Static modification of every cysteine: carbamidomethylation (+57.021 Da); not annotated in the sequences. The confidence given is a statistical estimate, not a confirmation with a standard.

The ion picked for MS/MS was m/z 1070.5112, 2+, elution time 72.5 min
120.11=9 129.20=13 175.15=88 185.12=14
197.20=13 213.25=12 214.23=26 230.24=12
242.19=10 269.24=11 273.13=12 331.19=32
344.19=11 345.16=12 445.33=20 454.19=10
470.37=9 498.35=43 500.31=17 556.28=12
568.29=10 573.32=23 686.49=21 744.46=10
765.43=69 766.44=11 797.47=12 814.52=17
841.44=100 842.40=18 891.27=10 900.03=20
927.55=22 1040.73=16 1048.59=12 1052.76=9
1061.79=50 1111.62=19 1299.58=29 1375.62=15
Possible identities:
- VLERPMDFTGNDTFNLDR (probable, 90%)
Chemical formula: C92H142N26O31S
Explained intensity: 59%
Bond coverage: 6 of 17
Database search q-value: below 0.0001
Neutral mass: 2139.008 Da
Order not fixed by the main ion series: V1-L2, P5-D7, F8-D12, T13-D17
Peak identities: 175.15 [y1], 765.43 [y6], 1299.58 [y11], 900.03 [y15++], 213.25 [b2], 498.35 [b4], 841.44 [b7], 1375.62 [b12], 273.13 [y2-NH3], 500.31 [y4-NH3], 185.12 [a2], 470.37 [a4], 1061.79 [prec-H2O++], 120.11 [imm F], 766.44 [y6 M+1], 842.40 [b7 M+1]

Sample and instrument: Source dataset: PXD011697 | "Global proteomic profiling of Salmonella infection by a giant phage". Organism: Salmonella phage SPN3US. Proteins were subjected to digestion with trypsin. Instrument = Orbitrap Fusion Lumos. Fragment tolerance: 0.5 m/z.